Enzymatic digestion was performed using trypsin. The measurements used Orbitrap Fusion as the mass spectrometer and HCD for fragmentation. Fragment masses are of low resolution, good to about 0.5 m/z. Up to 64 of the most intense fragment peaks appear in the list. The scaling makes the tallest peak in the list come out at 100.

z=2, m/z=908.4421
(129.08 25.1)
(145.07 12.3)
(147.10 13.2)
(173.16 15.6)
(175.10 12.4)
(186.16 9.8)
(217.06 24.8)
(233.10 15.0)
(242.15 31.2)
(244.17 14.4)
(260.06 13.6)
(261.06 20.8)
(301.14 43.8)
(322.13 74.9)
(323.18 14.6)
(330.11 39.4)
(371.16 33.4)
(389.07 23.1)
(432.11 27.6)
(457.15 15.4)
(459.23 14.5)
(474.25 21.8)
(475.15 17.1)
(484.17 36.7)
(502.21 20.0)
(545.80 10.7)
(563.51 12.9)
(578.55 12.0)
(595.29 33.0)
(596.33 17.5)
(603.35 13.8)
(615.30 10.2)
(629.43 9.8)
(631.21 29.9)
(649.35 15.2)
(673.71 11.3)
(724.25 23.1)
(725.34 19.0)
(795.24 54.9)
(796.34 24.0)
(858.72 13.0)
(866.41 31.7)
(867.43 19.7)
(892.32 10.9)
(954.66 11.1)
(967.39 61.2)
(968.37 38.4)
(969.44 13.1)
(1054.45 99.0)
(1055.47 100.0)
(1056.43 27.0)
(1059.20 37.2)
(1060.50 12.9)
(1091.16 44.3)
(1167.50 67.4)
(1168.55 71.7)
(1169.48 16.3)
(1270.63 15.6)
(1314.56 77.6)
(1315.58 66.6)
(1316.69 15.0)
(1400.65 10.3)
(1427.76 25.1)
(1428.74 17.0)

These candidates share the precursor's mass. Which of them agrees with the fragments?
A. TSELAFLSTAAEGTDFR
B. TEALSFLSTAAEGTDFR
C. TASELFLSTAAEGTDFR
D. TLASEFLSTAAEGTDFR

C
For the b and y ions, the match counts are 13 for A, 13 for B, 17 for C and 13 for D.

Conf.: 99%
Labelled peaks: y10 1054.45, y12 1314.56, y2 322.13, y11 1167.50, y12 13C 1315.58, y9 967.39, y7 795.24, y9 13C 968.37, b5-H2O or y9^2+ 484.17, b4-H2O 371.16, y5 595.29, y8 866.41, b3-H2O 242.15, b6-H2O 631.21, y13 1427.76, y7 13C 796.34, y6 724.25, b4 389.07, a5 474.25, b5 502.21, y8 13C 867.43, y13 13C 1428.74, b2 173.16, b6 649.35, b3 260.06, y1 175.10, a2 145.07